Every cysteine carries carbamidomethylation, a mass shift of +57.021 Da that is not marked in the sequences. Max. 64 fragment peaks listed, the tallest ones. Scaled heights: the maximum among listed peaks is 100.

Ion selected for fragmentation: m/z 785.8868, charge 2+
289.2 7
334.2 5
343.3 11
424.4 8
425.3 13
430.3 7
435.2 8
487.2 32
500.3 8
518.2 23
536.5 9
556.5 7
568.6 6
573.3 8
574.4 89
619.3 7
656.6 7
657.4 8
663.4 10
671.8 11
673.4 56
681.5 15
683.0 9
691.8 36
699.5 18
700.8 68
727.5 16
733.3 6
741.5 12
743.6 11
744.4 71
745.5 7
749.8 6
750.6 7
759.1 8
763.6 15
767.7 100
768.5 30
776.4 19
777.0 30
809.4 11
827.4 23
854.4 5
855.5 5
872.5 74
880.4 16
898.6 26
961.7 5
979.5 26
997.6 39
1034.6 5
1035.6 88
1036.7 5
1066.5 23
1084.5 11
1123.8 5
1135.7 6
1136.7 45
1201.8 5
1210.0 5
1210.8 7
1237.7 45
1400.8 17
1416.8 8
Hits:
1. VAYTTYQAVSGSGMK[+8.0142], 99%
Mods: a heavy SILAC label on K15
Theoretical neutral mass: 1569.7588 Da
Protein: Aspartate-semialdehyde dehydrogenase (asd, A0A0H3KGC8)
Residues: 147-161
Protein's organism: Staphylococcus aureus
Observed mass: 1569.759 Da
Fragment annotation: y6 at 574.4, y10 at 1035.6, y9 at 872.5, y8 at 744.4, y13(2+) at 700.8, y7 at 673.4, y12 at 1237.7, y11 at 1136.7, b9 at 997.6, y5 at 487.2, prec-H2O(2+) at 777.0, b8 at 898.6, b9-H2O at 979.5, b7 at 827.4, b6 at 699.5, y13 at 1400.8, b8-H2O at 880.4, y8-NH3 or y14-H2O(2+) at 727.5, b6-H2O at 681.5, b10 at 1084.5, y3 at 343.3, b7-H2O at 809.4, b5 at 536.5, b14 at 1416.8, b4 at 435.2, y6-H2O at 556.5, b12-H2O at 1210.8, y12(2+) at 619.3, y8 M+1 at 745.5, y4 at 430.3, y9-H2O at 854.4, b3 at 334.2, b11-H2O at 1123.8, y10 M+1 at 1036.7

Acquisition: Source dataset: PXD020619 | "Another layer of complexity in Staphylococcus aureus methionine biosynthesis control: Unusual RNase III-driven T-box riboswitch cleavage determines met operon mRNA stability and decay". Source species: Staphylococcus aureus subsp. aureus str. Newman. Enzyme used for proteolysis: trypsin. The technique used to fragment the peptides was CID. Fragment m/z values are accurate only to about 0.5.